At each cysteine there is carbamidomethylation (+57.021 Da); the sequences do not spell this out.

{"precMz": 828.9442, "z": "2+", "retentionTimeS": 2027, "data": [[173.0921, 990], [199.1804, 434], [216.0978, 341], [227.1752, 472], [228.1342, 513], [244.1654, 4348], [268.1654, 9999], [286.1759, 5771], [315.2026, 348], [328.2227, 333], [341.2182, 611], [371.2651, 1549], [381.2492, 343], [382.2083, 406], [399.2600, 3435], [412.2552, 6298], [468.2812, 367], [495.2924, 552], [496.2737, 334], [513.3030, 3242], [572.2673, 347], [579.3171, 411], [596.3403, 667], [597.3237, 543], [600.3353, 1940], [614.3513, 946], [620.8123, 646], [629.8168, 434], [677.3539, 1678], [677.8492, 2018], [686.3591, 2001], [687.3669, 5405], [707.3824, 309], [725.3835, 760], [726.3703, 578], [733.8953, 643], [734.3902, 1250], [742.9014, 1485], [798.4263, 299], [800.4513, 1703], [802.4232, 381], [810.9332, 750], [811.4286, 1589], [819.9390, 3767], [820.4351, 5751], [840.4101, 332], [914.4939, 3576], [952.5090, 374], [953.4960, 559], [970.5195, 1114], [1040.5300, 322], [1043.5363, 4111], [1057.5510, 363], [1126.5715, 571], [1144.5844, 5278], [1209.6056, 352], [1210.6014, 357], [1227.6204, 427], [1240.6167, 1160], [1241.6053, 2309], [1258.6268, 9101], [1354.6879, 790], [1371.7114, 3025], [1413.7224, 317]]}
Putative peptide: ATILNTENLSSTPAPK
Conf.: 99%
Monoisotopic mass: 1655.8730 Da | Share of listed intensity explained: 95% | Observed mass: 1655.874 Da
Identified fragments: {"y2": 244.17, "y3": 315.20, "y4": 412.26, "y6": 600.34, "y7": 687.37, "y8": 800.45, "y9": 914.49, "y10": 1043.54, "y12": 1258.63, "y12²⁺": 629.82, "y13": 1371.71, "y13²⁺": 686.36, "y14²⁺": 742.90, "b2": 173.09, "b3": 286.18, "b4": 399.26, "b5": 513.30, "b6": 614.35, "b9": 970.52, "b10": 1057.55, "b11": 1144.58, "b14": 1413.72, "y12-H2O": 1240.62, "y12-NH3": 1241.61, "y12-H2O²⁺": 620.81, "y13-NH3": 1354.69, "y13-H2O²⁺": 677.35, "y13-NH3²⁺": 677.85, "y14-H2O²⁺": 733.90, "y14-NH3²⁺": 734.39, "b3-H2O": 268.17, "b4-H2O": 381.25, "b5-H2O": 495.29, "b5-NH3": 496.27, "b6-H2O": 596.34, "b6-NH3": 597.32, "b7-H2O": 725.38, "b7-NH3": 726.37, "b8-NH3": 840.41, "b9-H2O": 952.51, "b9-NH3": 953.50, "b10-NH3": 1040.53, "b11-H2O": 1126.57, "b12-H2O": 1227.62, "a4": 371.27, "parent-H2O²⁺": 819.94, "parent-NH3²⁺": 820.44, "internal IL-CO": 199.18, "internal NT": 216.10, "internal IL": 227.18, "internal LN": 228.13, "internal TIL": 328.22, "internal ILN": 341.22}

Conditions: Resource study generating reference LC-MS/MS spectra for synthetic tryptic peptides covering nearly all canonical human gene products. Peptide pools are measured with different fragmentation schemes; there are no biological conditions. Conditions of this sample: run type: standard. Note that fragmentation was by HCD. The peptides are synthetic standards.